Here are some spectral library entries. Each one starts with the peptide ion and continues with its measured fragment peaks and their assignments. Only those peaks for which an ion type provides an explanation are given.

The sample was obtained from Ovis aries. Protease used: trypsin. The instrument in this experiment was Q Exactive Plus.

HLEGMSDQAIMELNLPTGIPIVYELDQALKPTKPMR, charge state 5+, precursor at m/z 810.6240
310.21 : 89 = int. PIV
331.12 : 39 = int. SDQ
339.17 : 76 = int. ELN-H2O
341.22 : 438 = int. LNL
357.18 : 100 = int. ELN
369.21 : 286 = int. LPTG
374.17 : 81 = int. IME
403.21 : 141 = y(3)
437.21 : 51 = b(4)
449.69 : 76 = b(8)^2+
485.21 : 185 = b(9)^2+
488.22 : 80 = int. MELN
541.75 : 100 = b(10)^2+
568.25 : 155 = b(5)
602.31 : 80 = int. PIVYE
607.27 : 39 = b(11)^2+
655.29 : 76 = b(6)
667.04 : 65 = y(17)^3+
671.79 : 46 = b(12)^2+
699.40 : 45 = y(12)^2+
729.41 : 623 = y(6)
763.92 : 51 = y(13)^2+
764.42 : 56 = y(13)^2+ isotope
770.31 : 133 = b(7)
789.78 : 58 = y(21)^3+
841.90 : 77 = b(15)^2+
845.45 : 173 = y(14)^2+
857.50 : 174 = y(7)
894.99 : 204 = y(15)^2+
898.37 : 236 = b(8)
941.41 : 75 = a(9)
951.53 : 46 = y(16)^2+
969.41 : 815 = b(9)
970.59 : 95 = y(8)
991.55 : 46 = y(17)-NH3^2+
1000.06 : 999 = y(17)^2+
1041.62 : 90 = y(9)
1054.50 : 40 = a(10)
1082.49 : 492 = b(10)
1085.11 : 97 = y(19)^2+
1135.63 : 92 = y(20)^2+
1169.68 : 145 = y(10)
1184.16 : 348 = y(21)^2+
1213.54 : 118 = b(11)
1284.71 : 121 = y(11)
1342.58 : 191 = b(12)
1397.79 : 95 = y(12)
1455.66 : 45 = b(13)
1526.84 : 79 = y(13)
1569.69 : 49 = b(14)
1682.80 : 66 = b(15)
1689.90 : 147 = y(14)
1788.97 : 58 = y(15)
1999.12 : 155 = y(17)
Reliability: 99%

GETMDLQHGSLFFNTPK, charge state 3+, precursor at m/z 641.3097
147.11 : 204 = y(1)
159.08 : 788 = a(2)
187.07 : 666 = b(2)
195.09 : 80 = int. HG
201.12 : 166 = int. SL
205.10 : 268 = int. TM-CO
216.10 : 61 = int. NT
226.15 : 199 = y(2)-H2O
229.12 : 82 = int. DL
233.10 : 108 = int. TM
244.17 : 999 = y(2)
247.07 : 117 = int. MD
262.12 : 72 = int. FN
270.11 : 161 = b(3)-H2O
288.12 : 182 = b(3)
345.21 : 205 = y(3)
348.12 : 333 = int. TMD
360.16 : 52 = int. MDL
441.24 : 68 = y(4)-H2O
459.26 : 126 = y(4)
461.20 : 55 = int. TMDL
494.23 : 62 = int. DLQH
565.29 : 74 = y(10)-H2O^2+
574.30 : 213 = y(10)^2+
606.32 : 262 = y(5)
629.82 : 94 = y(11)-NH3^2+
735.38 : 55 = y(6)-H2O
752.38 : 154 = y(13)^2+
753.39 : 340 = y(6)
817.90 : 64 = y(14)^2+
818.40 : 77 = y(14)^2+ isotope
866.48 : 103 = y(7)
868.42 : 60 = y(15)^2+
953.51 : 141 = y(8)
992.52 : 106 = y(9)-H2O
1010.53 : 581 = y(9)
1129.58 : 73 = y(10)-H2O
1147.59 : 377 = y(10)
1258.63 : 58 = y(11)-NH3
Reliability: 99%